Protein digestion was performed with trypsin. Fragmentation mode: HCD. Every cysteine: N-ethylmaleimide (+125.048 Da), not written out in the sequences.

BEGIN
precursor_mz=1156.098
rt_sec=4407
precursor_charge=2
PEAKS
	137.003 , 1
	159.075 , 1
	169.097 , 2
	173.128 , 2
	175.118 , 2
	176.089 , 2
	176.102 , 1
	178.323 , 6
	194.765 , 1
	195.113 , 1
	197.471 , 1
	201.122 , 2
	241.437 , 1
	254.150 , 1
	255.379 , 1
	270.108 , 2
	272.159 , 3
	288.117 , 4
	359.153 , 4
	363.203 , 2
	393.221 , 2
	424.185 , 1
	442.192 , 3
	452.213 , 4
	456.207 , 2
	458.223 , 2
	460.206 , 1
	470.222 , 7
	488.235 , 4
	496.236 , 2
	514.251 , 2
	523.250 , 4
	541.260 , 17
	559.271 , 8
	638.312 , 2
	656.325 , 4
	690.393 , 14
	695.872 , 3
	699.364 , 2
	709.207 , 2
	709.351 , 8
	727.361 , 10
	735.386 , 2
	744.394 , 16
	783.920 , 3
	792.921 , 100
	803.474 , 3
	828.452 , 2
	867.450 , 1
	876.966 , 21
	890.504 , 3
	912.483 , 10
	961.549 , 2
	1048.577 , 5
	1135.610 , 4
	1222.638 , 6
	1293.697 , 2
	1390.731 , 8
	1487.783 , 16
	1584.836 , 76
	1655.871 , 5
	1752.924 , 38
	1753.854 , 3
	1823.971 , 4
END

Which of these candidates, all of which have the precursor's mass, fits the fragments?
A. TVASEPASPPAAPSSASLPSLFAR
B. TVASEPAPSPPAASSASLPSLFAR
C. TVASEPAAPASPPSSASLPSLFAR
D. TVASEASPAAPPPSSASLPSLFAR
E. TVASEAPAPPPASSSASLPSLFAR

It is E, TVASEAPAPPPASSSASLPSLFAR.

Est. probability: 99%
Assigned peaks:
159.075: int AS
169.097: int AP
173.128: a(2)+
175.118: y(1)+
195.113: int PP
201.122: b(2)+
254.150: b(3)-H2O+
270.108: int ASE-H2O
272.159: b(3)+
288.117: int ASE
359.153: int ASEA
363.203: int PAPP
393.221: y(3)+
470.222: b(5)-H2O+
488.235: b(5)+
541.260: b(6)-H2O+
559.271: b(6)+
638.312: b(7)-H2O+
656.325: b(7)+
690.393: y(6)+
695.872: y(14)++
699.364: a(8)+
709.351: b(8)-H2O+
727.361: b(8)+
735.386: y(15)-H2O++
744.394: y(15)++
783.920: y(16)-H2O++
792.921: y(16)++
803.474: y(7)+
876.966: y(18)++
890.504: y(8)+
912.483: y(19)++
961.549: y(9)+
1048.577: y(10)+
1135.610: y(11)+
1222.638: y(12)+
1390.731: y(14)+
1487.783: y(15)+
1584.836: y(16)+
1655.871: y(17)+
1752.924: y(18)+
1823.971: y(19)+